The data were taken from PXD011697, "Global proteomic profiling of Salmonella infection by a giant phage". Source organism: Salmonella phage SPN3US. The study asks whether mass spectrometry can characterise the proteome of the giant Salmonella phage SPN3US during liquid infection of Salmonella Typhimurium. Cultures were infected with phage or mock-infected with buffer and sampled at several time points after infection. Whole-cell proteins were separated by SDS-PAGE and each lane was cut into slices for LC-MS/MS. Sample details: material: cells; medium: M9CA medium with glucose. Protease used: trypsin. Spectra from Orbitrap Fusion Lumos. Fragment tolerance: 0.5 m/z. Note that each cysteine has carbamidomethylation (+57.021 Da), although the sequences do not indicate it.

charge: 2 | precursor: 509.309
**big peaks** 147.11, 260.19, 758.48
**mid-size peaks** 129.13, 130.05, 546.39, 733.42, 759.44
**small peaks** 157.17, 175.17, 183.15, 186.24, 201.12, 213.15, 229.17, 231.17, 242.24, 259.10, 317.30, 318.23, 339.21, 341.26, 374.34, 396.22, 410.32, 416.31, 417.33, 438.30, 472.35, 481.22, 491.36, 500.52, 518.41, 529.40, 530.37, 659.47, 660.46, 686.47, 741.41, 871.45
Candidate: RLYLPDIK
ID confidence: secure, 99%
PTMs: none
Theoretical neutral mass: 1016.6019 Da
Cleavages seen: 3 of 7
Stretches of unproven order: R1-L4, P5-D6
Peak labels: [(758.48, "b(6)"), (260.19, "y(2)"), (147.11, "y(1)"), (129.13, "a(1) or y(1)-H2O"), (546.39, "b(4)"), (759.44, "b(6) 13C"), (871.45, "b(7)"), (741.41, "b(6)-NH3"), (416.31, "b(3)-NH3"), (472.35, "y(4)"), (518.41, "a(4)"), (529.40, "b(4)-NH3")]